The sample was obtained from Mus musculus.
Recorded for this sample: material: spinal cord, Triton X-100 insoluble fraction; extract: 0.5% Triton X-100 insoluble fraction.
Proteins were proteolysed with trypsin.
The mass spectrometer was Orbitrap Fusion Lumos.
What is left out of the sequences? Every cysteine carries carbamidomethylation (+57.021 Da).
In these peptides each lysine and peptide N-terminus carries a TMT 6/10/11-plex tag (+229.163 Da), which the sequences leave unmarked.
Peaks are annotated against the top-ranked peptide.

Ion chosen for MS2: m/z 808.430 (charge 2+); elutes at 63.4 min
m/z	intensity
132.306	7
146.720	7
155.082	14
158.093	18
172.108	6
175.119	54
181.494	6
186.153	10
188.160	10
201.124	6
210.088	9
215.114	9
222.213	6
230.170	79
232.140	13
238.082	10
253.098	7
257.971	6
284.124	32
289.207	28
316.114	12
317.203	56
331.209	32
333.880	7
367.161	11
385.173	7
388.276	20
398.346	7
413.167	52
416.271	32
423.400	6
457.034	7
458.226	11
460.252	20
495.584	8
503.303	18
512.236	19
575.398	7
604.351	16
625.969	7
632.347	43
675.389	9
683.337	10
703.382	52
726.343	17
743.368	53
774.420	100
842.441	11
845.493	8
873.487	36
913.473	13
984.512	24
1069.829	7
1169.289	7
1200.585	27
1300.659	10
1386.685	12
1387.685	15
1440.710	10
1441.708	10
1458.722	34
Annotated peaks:
- y1, 175.119
- y2, 232.140
- y3, 331.209
- y4, 460.252
- y7, 743.368
- y8, 842.441
- y9, 913.473
- y10, 984.512
- y12, 1200.585
- b1, 317.203
- b2, 416.271
- b3, 503.303
- b4, 632.347
- b5, 703.382
- b6, 774.420
- b7, 873.487
- y1-NH3, 158.093
- y2-NH3, 215.114
- y7-NH3, 726.343
- a1, 289.207
- a2, 388.276
- a4, 604.351
- a5, 675.389
- a7, 845.493
- internal PG, 155.082
- internal PGE, 284.124
- internal GEE, 316.114
- internal PGEE, 413.167
- internal PGEEV, 512.236
- cleaved tag, 230.170
Best candidate: SVSEAAVPGEEVGR - almost certain, 99%
Modified residues: only the fixed ones
Monoisotopic mass: 1614.8416 Da
Explained intensity: 76%
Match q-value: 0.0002
Source protein: Cadherin-11 (Cdh11, P55288)
Location: 276-289
Organism: Mus musculus
Cleavage: one end was not made by the enzyme
Order taken from the database: P8-E10